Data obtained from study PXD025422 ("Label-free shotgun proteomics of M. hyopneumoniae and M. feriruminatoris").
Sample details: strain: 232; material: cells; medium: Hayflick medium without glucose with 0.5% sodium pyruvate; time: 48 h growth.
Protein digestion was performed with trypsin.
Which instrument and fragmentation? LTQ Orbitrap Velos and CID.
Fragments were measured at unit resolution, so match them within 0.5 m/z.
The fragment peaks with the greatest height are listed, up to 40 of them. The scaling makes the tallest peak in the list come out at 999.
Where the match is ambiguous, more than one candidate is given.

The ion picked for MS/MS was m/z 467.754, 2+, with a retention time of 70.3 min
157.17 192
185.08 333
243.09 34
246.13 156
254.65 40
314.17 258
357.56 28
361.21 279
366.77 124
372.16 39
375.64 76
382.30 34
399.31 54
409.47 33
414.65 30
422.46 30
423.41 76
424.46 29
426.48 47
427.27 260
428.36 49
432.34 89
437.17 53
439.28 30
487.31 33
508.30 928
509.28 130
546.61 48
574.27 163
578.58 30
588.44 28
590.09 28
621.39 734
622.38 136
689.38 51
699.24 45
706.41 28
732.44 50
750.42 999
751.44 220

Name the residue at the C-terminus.
It is arginine (R).

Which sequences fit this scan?
ALELFDAR 99%

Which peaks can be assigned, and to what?
246.13: y2
361.21: y3
508.30: y4
254.65: y4++
621.39: y5
750.42: y6
432.34: y7++
185.08: b2
314.17: b3
427.27: b4
574.27: b5
689.38: b6
366.77: y6-H2O++
399.31: a4
157.17: a2 or y1-H2O
428.36: b4 isotope
509.28: y4 isotope
622.38: y5 isotope
751.44: y6 isotope